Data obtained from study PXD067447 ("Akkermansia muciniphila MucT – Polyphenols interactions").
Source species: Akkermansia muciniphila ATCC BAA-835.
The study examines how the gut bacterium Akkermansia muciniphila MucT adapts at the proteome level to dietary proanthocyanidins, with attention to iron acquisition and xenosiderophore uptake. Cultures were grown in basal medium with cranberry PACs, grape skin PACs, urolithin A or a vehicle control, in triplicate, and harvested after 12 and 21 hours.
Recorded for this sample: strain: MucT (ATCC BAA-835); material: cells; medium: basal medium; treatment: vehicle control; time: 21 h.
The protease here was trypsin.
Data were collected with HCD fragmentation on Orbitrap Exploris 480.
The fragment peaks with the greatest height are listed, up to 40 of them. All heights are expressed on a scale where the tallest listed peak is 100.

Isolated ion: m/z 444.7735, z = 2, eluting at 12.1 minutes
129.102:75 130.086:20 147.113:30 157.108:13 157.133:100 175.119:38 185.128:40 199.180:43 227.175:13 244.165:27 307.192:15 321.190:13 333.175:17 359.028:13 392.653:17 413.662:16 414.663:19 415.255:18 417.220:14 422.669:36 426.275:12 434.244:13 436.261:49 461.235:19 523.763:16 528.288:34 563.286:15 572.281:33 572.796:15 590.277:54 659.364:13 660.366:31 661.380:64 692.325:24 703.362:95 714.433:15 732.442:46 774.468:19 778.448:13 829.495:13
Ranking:
  RPFLLSR 0.30
  RPIYIAR 0.25
  another sequence or form 0.45
Measured neutral mass: 887.532 Da
Marked peaks for the first candidate:
157.108	y1-H2O
175.119	y1
436.261	parent-NH3++
714.433	b6
732.442	y6
Further peaks fit a co-eluting peptide: ALIEQADK (2+, m/z 444.25): y1 147.113, b2 185.128, y3 333.175, y4 461.235, y5 590.277, y6 703.362